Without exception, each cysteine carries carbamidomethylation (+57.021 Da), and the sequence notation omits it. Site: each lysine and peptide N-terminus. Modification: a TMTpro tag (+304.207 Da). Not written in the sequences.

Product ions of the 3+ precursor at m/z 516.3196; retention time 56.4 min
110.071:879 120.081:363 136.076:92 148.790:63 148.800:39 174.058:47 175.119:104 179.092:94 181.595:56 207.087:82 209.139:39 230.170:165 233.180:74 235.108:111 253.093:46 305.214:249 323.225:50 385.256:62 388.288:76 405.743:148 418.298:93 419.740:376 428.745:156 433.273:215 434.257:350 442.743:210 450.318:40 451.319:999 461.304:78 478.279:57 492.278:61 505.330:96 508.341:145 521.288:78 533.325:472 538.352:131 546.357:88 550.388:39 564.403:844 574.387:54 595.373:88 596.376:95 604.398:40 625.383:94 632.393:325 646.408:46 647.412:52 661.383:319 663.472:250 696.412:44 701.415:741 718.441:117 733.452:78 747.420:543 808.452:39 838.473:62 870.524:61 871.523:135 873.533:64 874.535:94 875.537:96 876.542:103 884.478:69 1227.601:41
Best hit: EVVS(fo)HVIK, 90%
PTMs: formylation on S4
Molecular formula: C58[13C]14H121N13[15N]4O19
Calculated monoisotopic mass: 1545.9376 Da
Error: -0.4 ppm
Matched intensity: 49%
Protein match: 4-hydroxyphenylpyruvate dioxygenase (Hpd, P49429)
Residues: 56-63
Protein's organism: Mus musculus
Explained peaks: 451.319 y1 +K | 564.403 y2 +I | 663.472 y3 +V | 434.257 b1 +E | 533.325 b2 +V | 632.393 b3 +V | 747.420 b4 +S(fo) | 884.478 b5 +H | 442.743 b5++ | 492.278 b6++ +V | 505.330 a2 | 604.398 a3 | 253.093 int. S(fo)H | 110.071 imm. H | 305.214 tag ion

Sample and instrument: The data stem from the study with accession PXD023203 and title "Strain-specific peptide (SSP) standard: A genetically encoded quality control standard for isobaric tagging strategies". In terms of species, the sample is from Mus musculus. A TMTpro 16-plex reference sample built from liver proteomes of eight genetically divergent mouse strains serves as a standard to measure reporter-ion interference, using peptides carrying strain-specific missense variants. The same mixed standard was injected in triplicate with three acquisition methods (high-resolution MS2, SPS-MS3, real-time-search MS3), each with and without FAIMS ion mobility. Sample conditions: material: liver; mixed channels: liver from 8 mouse strains (129S1/SvImJ, A/J, C57BL/6J, CAST/EiJ, NOD/ShiLtJ, NZO/HlLtJ, PWK/PhJ, WSB/EiJ). Protease for the digest: trypsin. Acquisition details: instrument Orbitrap Eclipse, fragmentation HCD.